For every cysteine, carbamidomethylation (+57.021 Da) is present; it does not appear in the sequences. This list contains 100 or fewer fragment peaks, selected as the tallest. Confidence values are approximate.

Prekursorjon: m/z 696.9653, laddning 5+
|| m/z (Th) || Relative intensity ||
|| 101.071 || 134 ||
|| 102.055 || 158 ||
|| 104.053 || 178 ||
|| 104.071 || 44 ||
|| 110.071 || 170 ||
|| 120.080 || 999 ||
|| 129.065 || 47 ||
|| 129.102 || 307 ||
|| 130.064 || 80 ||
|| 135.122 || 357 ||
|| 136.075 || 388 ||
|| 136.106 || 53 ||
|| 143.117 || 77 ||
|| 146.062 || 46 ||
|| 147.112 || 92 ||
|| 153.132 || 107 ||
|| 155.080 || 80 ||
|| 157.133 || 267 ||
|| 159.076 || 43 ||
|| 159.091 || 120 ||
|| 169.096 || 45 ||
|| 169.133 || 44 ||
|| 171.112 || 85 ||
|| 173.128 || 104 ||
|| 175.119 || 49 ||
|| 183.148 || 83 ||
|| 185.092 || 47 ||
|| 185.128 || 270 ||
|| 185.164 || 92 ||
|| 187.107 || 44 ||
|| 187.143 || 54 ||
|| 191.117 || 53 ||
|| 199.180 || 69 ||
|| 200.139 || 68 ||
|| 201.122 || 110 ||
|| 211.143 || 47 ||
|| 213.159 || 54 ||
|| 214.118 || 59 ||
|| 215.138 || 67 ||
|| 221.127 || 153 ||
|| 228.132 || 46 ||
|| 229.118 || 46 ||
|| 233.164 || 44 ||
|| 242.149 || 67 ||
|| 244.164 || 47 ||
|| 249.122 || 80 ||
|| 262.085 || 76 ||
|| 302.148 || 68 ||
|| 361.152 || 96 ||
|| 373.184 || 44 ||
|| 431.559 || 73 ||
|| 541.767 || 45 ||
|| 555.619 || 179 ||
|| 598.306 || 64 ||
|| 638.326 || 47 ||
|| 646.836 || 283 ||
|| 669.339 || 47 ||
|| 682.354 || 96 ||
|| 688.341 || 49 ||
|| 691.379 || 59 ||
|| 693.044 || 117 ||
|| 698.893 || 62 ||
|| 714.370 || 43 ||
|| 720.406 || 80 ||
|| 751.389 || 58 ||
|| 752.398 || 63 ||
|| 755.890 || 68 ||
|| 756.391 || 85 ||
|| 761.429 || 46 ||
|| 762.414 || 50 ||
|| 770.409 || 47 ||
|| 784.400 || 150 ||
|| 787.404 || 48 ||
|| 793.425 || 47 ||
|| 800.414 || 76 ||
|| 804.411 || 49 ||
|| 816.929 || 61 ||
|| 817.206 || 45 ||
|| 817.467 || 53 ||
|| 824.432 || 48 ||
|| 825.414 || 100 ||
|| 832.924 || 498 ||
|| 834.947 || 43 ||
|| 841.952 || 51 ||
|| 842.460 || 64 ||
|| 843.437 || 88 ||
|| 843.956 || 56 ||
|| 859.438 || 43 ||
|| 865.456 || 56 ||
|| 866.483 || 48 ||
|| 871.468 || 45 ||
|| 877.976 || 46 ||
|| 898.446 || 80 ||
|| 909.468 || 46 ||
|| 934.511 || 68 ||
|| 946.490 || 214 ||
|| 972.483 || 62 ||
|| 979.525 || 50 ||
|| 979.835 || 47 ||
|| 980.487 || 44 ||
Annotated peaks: 101.071 immonium Q, 104.053 immonium M, 110.071 immonium H, 120.080 immonium F, 136.075 immonium Y, 143.117 AV-CO internal, 155.080 PG internal, 157.133 a2, 169.096 AP internal, 171.112 AV internal, 175.119 y1, 183.148 PL-CO internal, 185.128 b2, 187.143 LT-CO internal, 211.143 PL internal, 214.118 VN internal, 215.138 LT internal, 262.085 NM[+15.9949] internal, 302.148 PGF internal, 361.152 VNM[+15.9949] internal, 373.184 PGFA internal, 431.559 y11^3, 541.767 y9^2, 555.619 y15^3, 598.306 y10^2, 638.326 y11-NH3^2, 646.836 y11^2, 682.354 y12^2, 755.890 y13^2, 756.391 y13^2 iso1, 784.400 y14^2, 800.414 b21^3, 832.924 y15^2, 898.446 y16^2, 946.490 y24^3
Shortlist:
#1 LAVNM[+15.9949]VPFPRLHFFMPGFAPLTSRGSQQYR, more likely than not
#2 LAVNMVPFPRLHFFM[+15.9949]PGFAPLTSRGSQQYR, less likely

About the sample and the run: This sample is of Homo sapiens origin. The proteins had been digested by trypsin. Tandem mass spectra were obtained by HCD.